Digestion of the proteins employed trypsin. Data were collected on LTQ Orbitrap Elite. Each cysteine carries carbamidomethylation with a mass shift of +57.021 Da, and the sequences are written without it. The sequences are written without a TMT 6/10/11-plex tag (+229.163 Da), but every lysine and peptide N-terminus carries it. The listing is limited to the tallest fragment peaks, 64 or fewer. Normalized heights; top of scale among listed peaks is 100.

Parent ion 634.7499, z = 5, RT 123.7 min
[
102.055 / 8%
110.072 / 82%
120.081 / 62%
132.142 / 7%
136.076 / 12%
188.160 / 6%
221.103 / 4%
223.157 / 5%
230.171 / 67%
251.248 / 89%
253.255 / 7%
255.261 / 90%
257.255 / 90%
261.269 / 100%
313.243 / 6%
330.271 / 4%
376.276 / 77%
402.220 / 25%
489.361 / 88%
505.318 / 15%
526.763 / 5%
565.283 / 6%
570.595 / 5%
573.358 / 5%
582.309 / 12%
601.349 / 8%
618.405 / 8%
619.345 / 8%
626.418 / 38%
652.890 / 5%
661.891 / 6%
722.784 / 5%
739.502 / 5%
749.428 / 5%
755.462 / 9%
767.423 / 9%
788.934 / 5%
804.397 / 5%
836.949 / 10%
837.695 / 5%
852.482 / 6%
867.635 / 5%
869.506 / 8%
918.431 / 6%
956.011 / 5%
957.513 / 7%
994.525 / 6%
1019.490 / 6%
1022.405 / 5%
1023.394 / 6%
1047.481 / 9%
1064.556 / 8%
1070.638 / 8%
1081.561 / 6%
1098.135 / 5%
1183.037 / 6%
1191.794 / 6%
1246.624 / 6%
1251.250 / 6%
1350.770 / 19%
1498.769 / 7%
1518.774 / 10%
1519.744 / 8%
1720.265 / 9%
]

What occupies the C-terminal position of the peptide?
K = lysine.

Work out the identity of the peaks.
489.36,y2
110.07,immonium H
376.28,y1
230.17,whole tag
120.08,immonium F
626.42,y3
402.22,b2
1350.77,b8
136.08,immonium Y
836.95,y10++
755.46,y4
869.51,y5
102.06,immonium E
619.35,b7++
601.35,int. KNE
565.28,b3
852.48,y5-NH3
749.43,b9++

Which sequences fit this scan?
- GDYKVESLFTDDDKNEHLK, very high, 99%